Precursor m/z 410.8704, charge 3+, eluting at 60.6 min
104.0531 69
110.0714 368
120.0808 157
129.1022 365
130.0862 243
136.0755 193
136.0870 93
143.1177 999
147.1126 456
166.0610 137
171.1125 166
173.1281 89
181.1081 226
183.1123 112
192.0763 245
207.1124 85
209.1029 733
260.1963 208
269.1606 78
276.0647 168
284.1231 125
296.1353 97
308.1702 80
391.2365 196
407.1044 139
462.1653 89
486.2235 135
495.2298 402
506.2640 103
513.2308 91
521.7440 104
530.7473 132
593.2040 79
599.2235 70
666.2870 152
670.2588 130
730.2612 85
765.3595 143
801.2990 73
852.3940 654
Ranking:
1) AVAHSVC(+57.02)DMIK (almost certain)
Modifications: carbamidomethylation on C7 | Calculated monoisotopic mass: 1229.5897 Da | Mass error: -0.2 ppm | Bond coverage: 9 of 10 | Observed mass: 1229.589 Da
Assigned peaks: y1 at 147.1126; y2 at 260.1963; y3 at 391.2365; y4 at 506.2640; y5 at 666.2870; y6 at 765.3595; y7 at 852.3940; y8^2 at 495.2298; y9^2 at 530.7473; b2 at 171.1125; y1-18 at 129.1022; y1-17 at 130.0862; y8-18^2 at 486.2235; y9-18^2 at 521.7440; a2 at 143.1177; int(AH-28) at 181.1081; int(AH) at 209.1029; int(C(+57.02)D) at 276.0647; int(AHS) at 296.1353; int(VAH) at 308.1702; int(C(+57.02)DM) at 407.1044; int(SVC(+57.02)D) at 462.1653; Imm-M at 104.0531; Imm-H at 110.0714

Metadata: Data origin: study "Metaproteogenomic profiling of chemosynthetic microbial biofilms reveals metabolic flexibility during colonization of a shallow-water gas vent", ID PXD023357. Conditions of this sample: organism: microbial mat metagenome (Epsilon- and Gammaproteobacteria); material: filamentous microbial biofilm; setting: shallow-water marine gas vent, about 3 m depth; extract: total protein, Laemmli buffer and urea, in-gel trypsin digest; method: label-free nanoLC-MS/MS, C18, Q Exactive HF, data-dependent acquisition. Proteins were proteolysed with trypsin.